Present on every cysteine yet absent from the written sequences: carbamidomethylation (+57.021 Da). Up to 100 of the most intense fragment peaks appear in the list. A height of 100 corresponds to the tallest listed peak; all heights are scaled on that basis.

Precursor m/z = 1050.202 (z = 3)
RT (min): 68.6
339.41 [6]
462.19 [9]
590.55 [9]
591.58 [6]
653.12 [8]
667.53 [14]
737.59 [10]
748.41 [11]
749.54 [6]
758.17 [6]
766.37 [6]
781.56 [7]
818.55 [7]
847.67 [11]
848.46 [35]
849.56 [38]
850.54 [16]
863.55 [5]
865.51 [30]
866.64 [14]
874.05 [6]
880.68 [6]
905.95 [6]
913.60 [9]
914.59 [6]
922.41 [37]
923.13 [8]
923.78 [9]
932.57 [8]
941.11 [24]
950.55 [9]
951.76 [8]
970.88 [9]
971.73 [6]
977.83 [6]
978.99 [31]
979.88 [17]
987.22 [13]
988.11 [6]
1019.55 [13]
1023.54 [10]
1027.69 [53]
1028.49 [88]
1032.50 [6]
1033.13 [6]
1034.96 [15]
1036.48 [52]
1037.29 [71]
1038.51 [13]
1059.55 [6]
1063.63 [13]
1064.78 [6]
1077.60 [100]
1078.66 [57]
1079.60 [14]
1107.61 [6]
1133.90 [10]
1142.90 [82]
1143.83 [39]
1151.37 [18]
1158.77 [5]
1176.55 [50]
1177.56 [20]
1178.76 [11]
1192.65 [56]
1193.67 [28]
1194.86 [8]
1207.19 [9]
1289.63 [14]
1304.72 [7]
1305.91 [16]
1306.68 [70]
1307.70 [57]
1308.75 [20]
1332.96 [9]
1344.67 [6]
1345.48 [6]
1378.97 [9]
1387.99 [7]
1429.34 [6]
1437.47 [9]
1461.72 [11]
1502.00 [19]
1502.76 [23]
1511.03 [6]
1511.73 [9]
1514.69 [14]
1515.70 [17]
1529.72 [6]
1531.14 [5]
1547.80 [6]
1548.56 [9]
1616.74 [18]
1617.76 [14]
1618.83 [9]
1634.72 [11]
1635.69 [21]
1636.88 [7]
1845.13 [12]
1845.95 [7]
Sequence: ISERSFETIENPGSSPLKVPDQFGASVEK
Conf.: confident
Formula: C138H218N36O48
Theoretical neutral mass: 3147.5724 Da
Observed mass: 3147.584 Da
Residues the ladder does not order: I1-E7, P12-S14, P16-L17, P20-D21, Q22-A25
Ions assigned:
462.19  y4
865.51  y8
1077.60  y10
1176.55  y11
1304.72  y12
758.17  y14^2
922.41  y18^2
978.99  y19^2
849.56  b7
950.55  b8
1063.63  b9
1192.65  b10
1306.68  b11
1547.80  b14
1634.72  b15
923.13  b17^2
987.22  b18^2
1036.48  b19^2
1142.90  b21^2
1387.99  b26^2
1437.47  b27^2
1502.00  b28^2
1059.55  y10-H2O
1158.77  y11-H2O
932.57  b8-H2O
1289.63  b11-NH3
1529.72  b14-H2O
1027.69  b19-H2O^2
1378.97  b26-H2O^2
850.54  b7 isotope
1064.78  b9 isotope
1078.66  y10 isotope
1177.56  y11 isotope
1193.67  b10 isotope
1307.70  b11 isotope

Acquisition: Sample conditions: material: root nodule bacteroids. Proteolysis was carried out with trypsin. Instrument = LTQ Orbitrap; fragmentation = CID. Fragment masses are of low resolution, good to about 0.5 m/z.